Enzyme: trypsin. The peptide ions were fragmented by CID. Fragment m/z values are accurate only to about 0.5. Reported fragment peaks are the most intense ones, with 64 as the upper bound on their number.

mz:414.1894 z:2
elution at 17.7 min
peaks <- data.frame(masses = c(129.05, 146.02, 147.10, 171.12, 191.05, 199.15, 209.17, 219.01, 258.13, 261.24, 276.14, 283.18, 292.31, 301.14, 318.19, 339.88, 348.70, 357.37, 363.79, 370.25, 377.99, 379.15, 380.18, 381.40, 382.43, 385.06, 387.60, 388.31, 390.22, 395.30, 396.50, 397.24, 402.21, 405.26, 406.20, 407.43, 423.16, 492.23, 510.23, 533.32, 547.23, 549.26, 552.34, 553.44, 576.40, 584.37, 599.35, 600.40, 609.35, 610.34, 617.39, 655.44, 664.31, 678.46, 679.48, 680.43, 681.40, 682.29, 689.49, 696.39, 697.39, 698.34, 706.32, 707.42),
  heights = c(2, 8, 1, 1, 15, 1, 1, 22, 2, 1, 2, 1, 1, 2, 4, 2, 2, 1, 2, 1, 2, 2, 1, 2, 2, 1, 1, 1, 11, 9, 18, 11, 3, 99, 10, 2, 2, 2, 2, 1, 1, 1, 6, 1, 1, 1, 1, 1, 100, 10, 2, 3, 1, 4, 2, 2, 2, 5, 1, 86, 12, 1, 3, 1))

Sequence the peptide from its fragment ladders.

In neutral form, the 2+ precursor at m/z 414.1894 has a mass of 826.364 Da.

y ladder, read from the C-terminal end, beginning with water plus a proton (19.018):
y? 318.19: +299.17 = a gap consistent with L/I + W
y? 552.34: +234.15 = an unassigned stretch
y? 609.35: +57.01 = G
y? 696.39: +87.04 = S
The last y ion falls 130.98 short of MH+, which corresponds to M

b series (read from the N-terminus; start 1.007, a proton):
b2 219.01: +218.00 = a gap consistent with A + F, or A + M(+15.99), or C + D, or M + S
b3 276.14: +57.13 = G
b4 423.16: +147.02 = F

Between the cleavages of b 423.16 and y 318.19, by the precursor mass: 87.03 = S

These singly charged ions give only part of the sequence: MSGFS[299.17].

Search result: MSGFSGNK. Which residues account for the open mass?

299.17: GNK, 299.159 by calculation
Whole peptide: calculated 826.364 Da, measured 826.364.

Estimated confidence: 99%
Fragment annotation:
318.19: y3
552.34: y5
609.35: y6
696.39: y7
348.70: y7^2
219.01: b2
276.14: b3
423.16: b4
129.05: y1-H2O
678.46: y7-H2O
492.23: b5-H2O
191.05: a2
395.30: a4
553.44: y5 13C
610.34: y6 13C
679.48: y7-H2O 13C
697.39: y7 13C